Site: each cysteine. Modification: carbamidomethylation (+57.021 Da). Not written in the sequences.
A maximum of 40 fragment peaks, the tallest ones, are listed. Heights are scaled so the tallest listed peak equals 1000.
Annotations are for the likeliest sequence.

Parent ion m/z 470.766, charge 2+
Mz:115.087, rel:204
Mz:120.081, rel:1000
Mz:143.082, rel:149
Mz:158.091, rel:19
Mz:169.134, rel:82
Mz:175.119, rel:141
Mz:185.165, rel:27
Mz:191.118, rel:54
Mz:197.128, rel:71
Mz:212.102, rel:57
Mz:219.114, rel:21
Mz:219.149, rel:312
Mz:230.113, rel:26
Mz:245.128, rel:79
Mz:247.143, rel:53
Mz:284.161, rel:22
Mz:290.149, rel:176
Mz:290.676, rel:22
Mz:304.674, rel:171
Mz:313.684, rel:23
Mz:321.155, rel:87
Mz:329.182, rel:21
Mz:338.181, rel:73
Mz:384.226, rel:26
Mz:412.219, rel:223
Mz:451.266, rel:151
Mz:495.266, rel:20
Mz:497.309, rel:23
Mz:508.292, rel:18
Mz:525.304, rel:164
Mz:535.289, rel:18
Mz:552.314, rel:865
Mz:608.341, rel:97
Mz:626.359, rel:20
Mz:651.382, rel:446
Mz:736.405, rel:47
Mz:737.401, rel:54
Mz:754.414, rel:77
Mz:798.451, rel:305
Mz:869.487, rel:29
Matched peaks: 115.087 is a2, 120.081 is imm F, 143.082 is b2, 158.091 is y1-NH3, 175.119 is y1, 191.118 is int(AF-CO), 219.114 is int(AF), 219.149 is int(FV-CO), 247.143 is int(FV), 290.149 is b3, 321.155 is y2-NH3, 338.181 is y2, 451.266 is y3, 535.289 is y4-NH3, 552.314 is y4, 651.382 is y5, 798.451 is y6, 869.487 is y7
Assignment: AAFVTLYR
How sure: 0.99
Lower-ranked matches: none close
Calculated mass: 939.5178 Da
Intensity explained: 75%
Bonds covered: 7 of 7
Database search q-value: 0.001
Measured neutral mass: 939.517 Da
Residues the ladder does not order: none

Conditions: Conditions of this sample: organism: Medusavirus; material: purified virus particles; extract: whole virion proteins, tryptic digest; genome: AP018495. Digestion: trypsin. Run on Q Exactive Plus.